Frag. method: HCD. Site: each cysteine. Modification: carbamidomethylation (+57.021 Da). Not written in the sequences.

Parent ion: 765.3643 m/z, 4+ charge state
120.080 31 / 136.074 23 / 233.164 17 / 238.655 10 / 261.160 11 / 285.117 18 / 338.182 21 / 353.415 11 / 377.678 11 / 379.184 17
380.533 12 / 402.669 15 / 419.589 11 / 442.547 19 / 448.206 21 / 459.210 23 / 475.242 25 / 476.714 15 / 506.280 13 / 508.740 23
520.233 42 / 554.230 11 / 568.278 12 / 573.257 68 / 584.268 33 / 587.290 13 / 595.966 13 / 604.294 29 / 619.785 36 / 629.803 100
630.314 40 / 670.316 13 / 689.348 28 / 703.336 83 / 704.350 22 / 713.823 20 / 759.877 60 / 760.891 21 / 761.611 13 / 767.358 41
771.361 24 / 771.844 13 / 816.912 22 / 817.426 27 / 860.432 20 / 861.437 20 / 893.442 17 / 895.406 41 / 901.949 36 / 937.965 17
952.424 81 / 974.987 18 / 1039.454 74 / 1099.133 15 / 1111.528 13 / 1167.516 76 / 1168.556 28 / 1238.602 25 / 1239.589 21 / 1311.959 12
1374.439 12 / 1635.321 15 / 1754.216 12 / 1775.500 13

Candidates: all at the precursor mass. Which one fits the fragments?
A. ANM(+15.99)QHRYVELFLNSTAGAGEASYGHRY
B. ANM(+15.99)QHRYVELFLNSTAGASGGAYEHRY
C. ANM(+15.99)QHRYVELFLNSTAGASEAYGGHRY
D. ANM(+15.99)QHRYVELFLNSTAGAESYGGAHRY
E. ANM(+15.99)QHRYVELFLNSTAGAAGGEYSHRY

Best fit: B

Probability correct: 99%
Identified fragments:
| m/z | ion |
|---|---|
| 120.080 | imm(F) |
| 136.074 | imm(Y) |
| 233.164 | internal LF-CO |
| 261.160 | internal LF |
| 338.182 | y(2) |
| 377.678 | b(6)(2+) |
| 448.206 | y(7)(2+) |
| 459.210 | b(7)(2+) |
| 475.242 | y(3) |
| 476.714 | y(8)(2+) |
| 508.740 | b(8)(2+) |
| 520.233 | y(9)(2+) |
| 573.257 | b(9)(2+) |
| 584.268 | y(11)(2+) |
| 604.294 | y(4) |
| 619.785 | y(12)(2+) |
| 629.803 | b(10)(2+) |
| 670.316 | y(13)(2+) |
| 703.336 | b(11)(2+) |
| 713.823 | y(14)(2+) |
| 759.877 | b(12)(2+) |
| 767.358 | y(5) |
| 816.912 | b(13)(2+) |
| 860.432 | b(14)(2+) |
| 895.406 | y(7) |
| 901.949 | b(15)-H2O(2+) |
| 937.965 | b(16)-NH3(2+) |
| 952.424 | y(8) |
| 974.987 | b(17)(2+) |
| 1039.454 | y(9) |
| 1167.516 | y(11) |